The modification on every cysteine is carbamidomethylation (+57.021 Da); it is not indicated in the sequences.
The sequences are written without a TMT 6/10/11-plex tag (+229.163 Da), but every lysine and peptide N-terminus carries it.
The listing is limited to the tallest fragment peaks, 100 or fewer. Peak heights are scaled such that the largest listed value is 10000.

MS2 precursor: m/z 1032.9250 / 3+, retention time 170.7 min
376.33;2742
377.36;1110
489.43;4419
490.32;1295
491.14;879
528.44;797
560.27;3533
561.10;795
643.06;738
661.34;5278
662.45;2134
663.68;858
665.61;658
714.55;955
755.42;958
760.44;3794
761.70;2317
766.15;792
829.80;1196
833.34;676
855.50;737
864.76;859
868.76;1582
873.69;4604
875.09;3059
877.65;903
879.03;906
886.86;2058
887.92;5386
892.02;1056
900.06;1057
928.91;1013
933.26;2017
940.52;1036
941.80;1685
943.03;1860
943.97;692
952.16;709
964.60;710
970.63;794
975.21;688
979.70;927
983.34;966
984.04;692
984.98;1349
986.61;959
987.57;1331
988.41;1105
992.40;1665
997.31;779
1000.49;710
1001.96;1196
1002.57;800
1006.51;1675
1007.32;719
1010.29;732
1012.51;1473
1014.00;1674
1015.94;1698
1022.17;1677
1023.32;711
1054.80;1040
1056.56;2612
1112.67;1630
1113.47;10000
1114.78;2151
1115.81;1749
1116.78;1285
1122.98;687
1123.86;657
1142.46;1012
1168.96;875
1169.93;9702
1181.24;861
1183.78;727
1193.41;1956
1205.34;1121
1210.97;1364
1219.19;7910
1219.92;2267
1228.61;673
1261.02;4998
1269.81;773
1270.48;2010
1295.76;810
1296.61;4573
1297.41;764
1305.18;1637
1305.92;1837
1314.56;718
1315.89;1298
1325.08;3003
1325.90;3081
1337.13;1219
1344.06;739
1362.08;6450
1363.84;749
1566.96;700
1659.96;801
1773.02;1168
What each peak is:
y1 +K	376.33
y2 +I	489.43
y3 +A	560.27
y4 +T	661.34
y5 +V	760.44
y6 +L	873.69
y7 +I	986.61
y8 +Q	1114.78
y10 +PI	1325.08
y12 +QN	1566.96
y14^2 +TD	892.02
y16^2 +LM(+15.99)	1022.17
b4	714.55
b6 +II	940.52
b7 +N	1054.80
b9 +LM(+15.99)	1314.56
b11^2 +TD	766.15
b13 +QN	1773.02
b13^2	886.86
b15^2 +PI	992.40
b17^2 +QI	1112.67
b21^2	1305.18
y6-H2O	855.50
b21-H2O^2	1295.76
y2 M+1	490.32
y3 M+1	561.10
y4 M+1	662.45
y8 M+1	1115.81
y10 M+1	1325.90
Peptide candidates:
1. HAFEIINLM(+15.99)TDQNPIQILVTAIK, 0.99
Molecular formula: C135[13C]8H236N32[15N]2O39S; Calculated monoisotopic mass: 3095.7459 Da; Share of listed intensity explained: 32%; Cleavages seen: 14 of 22; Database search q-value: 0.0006; Taxon: Paratrimastix pyriformis

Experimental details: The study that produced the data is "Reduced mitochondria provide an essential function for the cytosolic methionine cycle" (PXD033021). The sample was taken from Paratrimastix pyriformis. Experimental condition: material: cells; tmt channels: differential centrifugation subcellular fractions (LOPIT). For digestion, trypsin was used. MS instrument: Orbitrap Fusion | fragmentation: CID. The fragment scans are low resolution (about ±0.5 m/z).